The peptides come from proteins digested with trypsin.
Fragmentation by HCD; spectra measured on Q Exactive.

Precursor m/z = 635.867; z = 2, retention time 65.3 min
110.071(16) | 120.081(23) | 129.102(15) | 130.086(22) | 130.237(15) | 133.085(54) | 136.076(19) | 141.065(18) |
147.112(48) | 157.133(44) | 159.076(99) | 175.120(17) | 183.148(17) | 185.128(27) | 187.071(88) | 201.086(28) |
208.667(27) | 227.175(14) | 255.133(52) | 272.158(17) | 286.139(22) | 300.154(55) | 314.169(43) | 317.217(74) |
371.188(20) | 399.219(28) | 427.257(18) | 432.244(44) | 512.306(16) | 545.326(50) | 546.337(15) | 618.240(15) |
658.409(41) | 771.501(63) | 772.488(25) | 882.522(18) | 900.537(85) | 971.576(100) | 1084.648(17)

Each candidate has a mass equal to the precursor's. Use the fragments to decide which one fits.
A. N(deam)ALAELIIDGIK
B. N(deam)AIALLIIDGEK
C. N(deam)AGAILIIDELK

N(deam)ALAELIIDGIK, candidate A.

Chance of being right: 95%
Explained peaks: y1-H2O = 129.10 | y1-NH3 = 130.09 | y1 = 147.11 | int. AL-CO = 157.13 | a2 = 159.08 | int. AL = 185.13 | b2 = 187.07 | int. AE = 201.09 | int. LI = 227.18 | a3 = 272.16 | int. IDG = 286.14 | b3 = 300.15 | int. LAE = 314.17 | y3 = 317.22 | b4 = 371.19 | int. IIDG = 399.22 | y4 = 432.24 | y5 = 545.33 | y6 = 658.41 | y7 = 771.50 | y8-H2O = 882.52 | y8 = 900.54 | y9 = 971.58 | y10 = 1084.65